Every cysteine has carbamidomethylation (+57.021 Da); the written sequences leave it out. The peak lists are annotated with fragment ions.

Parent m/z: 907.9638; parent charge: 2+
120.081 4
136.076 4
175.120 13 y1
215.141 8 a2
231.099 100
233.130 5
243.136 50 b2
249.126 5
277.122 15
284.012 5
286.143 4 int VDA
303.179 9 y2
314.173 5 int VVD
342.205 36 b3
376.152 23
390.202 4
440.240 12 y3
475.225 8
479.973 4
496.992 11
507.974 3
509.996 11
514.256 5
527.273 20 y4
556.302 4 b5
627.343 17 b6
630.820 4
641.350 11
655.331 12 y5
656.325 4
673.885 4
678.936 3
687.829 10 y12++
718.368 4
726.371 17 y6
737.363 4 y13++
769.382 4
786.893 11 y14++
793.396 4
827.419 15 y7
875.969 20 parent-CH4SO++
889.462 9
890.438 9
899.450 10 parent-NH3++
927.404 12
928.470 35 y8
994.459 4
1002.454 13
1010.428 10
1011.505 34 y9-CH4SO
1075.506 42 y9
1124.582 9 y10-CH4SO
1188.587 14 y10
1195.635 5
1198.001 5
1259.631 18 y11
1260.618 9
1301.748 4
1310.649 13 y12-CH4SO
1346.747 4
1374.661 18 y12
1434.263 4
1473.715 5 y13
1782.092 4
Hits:
1. IEVVDAIM[Oxidation]TTAQSHQR | 0.99
Molecular formula: C75H127N23O27S; Calculated mass: 1813.8992 Da; Intensity explained: 58%; From protein: ATP-dependent 6-phosphofructokinase, platelet type (PFKP, Q01813); Protein's organism: Homo sapiens; Precursor neutral mass: 1813.913 Da; Stretches of unproven order: I1-E2

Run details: In terms of species, the sample is from Homo sapiens. Frag. method: HCD.